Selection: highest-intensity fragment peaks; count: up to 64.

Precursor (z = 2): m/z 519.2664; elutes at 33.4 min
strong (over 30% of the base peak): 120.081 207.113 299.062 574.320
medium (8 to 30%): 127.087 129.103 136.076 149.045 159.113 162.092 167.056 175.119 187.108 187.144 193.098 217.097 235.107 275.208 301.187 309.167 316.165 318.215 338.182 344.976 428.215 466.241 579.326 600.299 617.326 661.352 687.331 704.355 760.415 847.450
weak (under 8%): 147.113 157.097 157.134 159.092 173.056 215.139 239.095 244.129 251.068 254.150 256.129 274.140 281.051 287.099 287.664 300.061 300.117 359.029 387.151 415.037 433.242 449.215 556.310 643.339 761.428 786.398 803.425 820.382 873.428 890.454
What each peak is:
120.081 imm(F)
129.103 y1-H2O
147.113 y1
207.113 a2
217.097 b2-H2O
235.107 b2
256.129 internal SVS-H2O
274.140 internal SVS
300.117 internal PSD
301.187 y2-NH3
309.167 y5^2
316.165 b3-H2O
318.215 y2
387.151 internal SPSD
433.242 y3
600.299 y5-NH3
617.326 y5
687.331 y6-NH3
704.355 y6
786.398 y7-NH3
803.425 y7
873.428 y8-NH3
890.454 y8
Sequence: FSVSPSDK(carb)K 0.90
Modified residues: carbamylation on K8 | Formula: C45H72N12O16 | Monoisotopic mass: 1036.5189 Da | Backbone bonds with an ion: 7 of 8 | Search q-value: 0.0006 | Protein: Aminopeptidase (pepN, A0A918UL91) | Species: Echinicola pacifica | Order not fixed by the main ion series: P5-S6

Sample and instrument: For digestion, trypsin was used.